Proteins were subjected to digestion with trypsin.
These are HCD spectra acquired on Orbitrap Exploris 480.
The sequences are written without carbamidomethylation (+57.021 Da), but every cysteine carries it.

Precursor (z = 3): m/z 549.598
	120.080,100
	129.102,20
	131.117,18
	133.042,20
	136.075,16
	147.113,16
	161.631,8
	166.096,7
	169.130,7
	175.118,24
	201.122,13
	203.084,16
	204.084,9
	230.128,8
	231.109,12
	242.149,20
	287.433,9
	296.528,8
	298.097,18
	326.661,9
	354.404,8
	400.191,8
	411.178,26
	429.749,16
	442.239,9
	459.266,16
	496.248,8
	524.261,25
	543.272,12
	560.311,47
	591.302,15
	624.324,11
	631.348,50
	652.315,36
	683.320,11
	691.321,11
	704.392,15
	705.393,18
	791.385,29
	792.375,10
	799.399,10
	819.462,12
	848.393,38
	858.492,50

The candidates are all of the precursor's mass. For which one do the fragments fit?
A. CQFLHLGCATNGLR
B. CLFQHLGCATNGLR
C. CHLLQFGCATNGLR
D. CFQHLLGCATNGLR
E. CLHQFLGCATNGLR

C, which is CHLLQFGCATNGLR.

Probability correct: 90%
Explained peaks: 120.080 F immonium | 631.348 y6 | 560.311 y5 | 848.393 y8 | 652.315 b5 | 791.385 y7 | 411.178 b3 | 524.261 b4 | 175.118 y1 | 242.149 int LQ | 133.042 a1 | 298.097 b2 | 459.266 y4 | 624.324 a5 | 799.399 b6 | 326.661 b5 2+ | 442.239 y4-NH3 | 400.191 b6 2+